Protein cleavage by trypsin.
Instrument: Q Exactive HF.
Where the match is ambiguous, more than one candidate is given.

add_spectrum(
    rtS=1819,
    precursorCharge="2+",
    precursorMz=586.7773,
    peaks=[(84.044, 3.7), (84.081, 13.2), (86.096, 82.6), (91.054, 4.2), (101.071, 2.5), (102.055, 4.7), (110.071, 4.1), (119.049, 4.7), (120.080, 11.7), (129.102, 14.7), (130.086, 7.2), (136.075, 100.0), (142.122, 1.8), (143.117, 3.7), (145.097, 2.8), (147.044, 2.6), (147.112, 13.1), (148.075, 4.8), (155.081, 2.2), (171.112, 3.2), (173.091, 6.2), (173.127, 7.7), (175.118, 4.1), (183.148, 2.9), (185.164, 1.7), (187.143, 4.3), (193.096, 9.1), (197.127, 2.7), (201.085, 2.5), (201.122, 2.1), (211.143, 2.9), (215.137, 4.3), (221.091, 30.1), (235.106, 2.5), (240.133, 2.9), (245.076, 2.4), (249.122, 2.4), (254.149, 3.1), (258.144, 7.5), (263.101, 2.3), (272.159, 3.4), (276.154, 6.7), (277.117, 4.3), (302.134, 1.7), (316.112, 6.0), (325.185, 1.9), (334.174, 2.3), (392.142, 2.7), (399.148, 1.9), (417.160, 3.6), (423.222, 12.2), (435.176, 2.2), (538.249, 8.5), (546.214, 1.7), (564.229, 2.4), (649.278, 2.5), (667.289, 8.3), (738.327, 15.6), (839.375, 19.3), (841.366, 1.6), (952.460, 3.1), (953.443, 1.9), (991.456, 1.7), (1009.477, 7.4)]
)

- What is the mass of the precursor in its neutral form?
  The expression (m/z − 1.00728) × 2 evaluates to 1171.540 Da.

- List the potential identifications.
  {"YGLTAEDFEK": "high, 99%"}

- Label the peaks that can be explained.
    136.075 imm. Y
  86.096 imm. L/I
  221.091 b2
  839.375 y7
  738.327 y6
  129.102 y1-H2O
  84.081 imm. K-NH3
  147.112 y1
  423.222 y3
  120.080 imm. F
  193.096 a2
  538.249 y4
  667.289 y5
  258.144 y2-H2O
  1009.477 y9
  130.086 y1-NH3
  276.154 y2
  173.091 int. TA
  316.112 int. AED
  102.055 imm. E
  187.143 int. LT-CO
  277.117 int. FE
  215.137 int. LT
  143.117 int. GL-CO
  84.044 imm. E-H2O
  417.160 int. TAED
  272.159 int. GLT
  171.112 int. GL
  952.460 y8
  254.149 int. GLT-H2O
  145.097 int. TA-CO
  392.142 int. EDF
  197.127 int. LT-H2O
  201.085 int. AE
  649.278 y5-H2O
  235.106 int. DF-CO
  245.076 int. ED
  249.122 int. FE-CO
  263.101 int. DF
  334.174 b3
  155.081 int. TA-H2O
  302.134 int. TAE

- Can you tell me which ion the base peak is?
  m/z 136.075 is imm. Y: the immonium ion of tyrosine.

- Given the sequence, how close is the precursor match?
  The calculated m/z is 586.7771, so the error is +0.3 ppm.

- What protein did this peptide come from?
  ARS-binding factor 1 (ABF1, P14164), residues 403 to 412.